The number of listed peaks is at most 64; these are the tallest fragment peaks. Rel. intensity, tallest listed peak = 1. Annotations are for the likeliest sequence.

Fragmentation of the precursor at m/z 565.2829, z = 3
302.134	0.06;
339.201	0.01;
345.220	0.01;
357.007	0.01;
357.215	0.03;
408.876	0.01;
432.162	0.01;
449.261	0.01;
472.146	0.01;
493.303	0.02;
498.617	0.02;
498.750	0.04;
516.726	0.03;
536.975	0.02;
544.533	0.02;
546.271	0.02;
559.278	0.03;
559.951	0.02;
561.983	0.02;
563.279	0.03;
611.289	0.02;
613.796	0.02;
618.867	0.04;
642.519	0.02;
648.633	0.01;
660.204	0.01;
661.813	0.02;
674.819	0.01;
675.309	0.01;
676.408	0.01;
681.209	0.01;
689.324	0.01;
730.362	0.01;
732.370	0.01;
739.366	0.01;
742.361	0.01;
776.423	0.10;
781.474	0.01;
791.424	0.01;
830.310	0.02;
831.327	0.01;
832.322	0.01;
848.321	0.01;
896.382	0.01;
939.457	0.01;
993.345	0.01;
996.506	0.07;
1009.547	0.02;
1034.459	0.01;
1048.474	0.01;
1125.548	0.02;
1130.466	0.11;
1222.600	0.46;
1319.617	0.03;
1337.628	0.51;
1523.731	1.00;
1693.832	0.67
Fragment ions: y12 1523.731; precursor 1693.832; y11 1337.628; y10 1222.600; y6 776.423; y8 996.506; int(K(cm)D) 302.134; y8++ 498.750; b3 357.215; y9++ 563.279; precursor-H2O+++ 559.278; y11-H2O 1319.617; y9 1125.548; b3-H2O 339.201; y3 345.220; b9-NH3 1048.474; b11++ 675.309
Possible sequences: {"GIK(cm)DPEGYFHFIGR": "fair, 70%"}

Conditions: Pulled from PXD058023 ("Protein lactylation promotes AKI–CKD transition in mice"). The sample was sourced from Mus musculus. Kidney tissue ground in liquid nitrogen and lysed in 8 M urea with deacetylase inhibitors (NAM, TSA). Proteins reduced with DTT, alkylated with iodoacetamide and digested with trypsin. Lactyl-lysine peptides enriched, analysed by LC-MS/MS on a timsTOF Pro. Sample conditions: material: kidney. Digestion was done with trypsin. Instrument = timsTOF Pro. The software merged each recognised isotope cluster into one peak at charge 1.